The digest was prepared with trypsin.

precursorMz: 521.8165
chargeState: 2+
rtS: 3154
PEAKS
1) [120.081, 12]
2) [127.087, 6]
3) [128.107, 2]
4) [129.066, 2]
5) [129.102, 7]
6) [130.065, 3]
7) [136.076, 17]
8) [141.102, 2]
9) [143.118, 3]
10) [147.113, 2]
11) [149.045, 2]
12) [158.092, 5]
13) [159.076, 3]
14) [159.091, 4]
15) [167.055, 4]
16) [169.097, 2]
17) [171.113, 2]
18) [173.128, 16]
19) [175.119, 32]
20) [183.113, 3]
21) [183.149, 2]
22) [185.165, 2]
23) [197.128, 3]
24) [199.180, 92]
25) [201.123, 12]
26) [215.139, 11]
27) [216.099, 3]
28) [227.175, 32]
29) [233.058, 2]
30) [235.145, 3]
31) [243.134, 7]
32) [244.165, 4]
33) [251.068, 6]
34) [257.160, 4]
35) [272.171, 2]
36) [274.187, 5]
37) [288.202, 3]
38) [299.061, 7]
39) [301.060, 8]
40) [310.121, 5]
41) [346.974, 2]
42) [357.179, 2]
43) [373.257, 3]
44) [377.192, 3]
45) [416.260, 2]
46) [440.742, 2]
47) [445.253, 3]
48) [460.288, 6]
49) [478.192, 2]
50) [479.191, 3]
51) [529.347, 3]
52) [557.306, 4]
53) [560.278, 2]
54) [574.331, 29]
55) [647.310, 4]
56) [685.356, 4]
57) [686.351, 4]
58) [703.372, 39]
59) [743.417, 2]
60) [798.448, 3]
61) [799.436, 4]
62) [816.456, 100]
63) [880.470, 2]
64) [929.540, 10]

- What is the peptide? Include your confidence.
  LILENSVVR
How sure: confident

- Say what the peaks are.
  158.092,y1-NH3
175.119,y1
199.180,a2
215.139,LE-CO internal
227.175,b2
243.134,LE internal
257.160,y2-NH3
274.187,y2
357.179,LEN internal
373.257,y3
460.288,y4
557.306,y5-NH3
574.331,y5
685.356,y6-H2O
686.351,y6-NH3
703.372,y6
798.448,y7-H2O
799.436,y7-NH3
816.456,y7
929.540,y8

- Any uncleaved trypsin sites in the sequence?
  It has none.

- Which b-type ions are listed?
  b2.

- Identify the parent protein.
  Coatomer subunit gamma (PTSG_11077, F2US27, Salpingoeca rosetta), residues 478 to 486.

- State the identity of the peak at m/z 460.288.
  mz=460.288; ion=y4; description=the last 4 residues (SVVR), charge 1+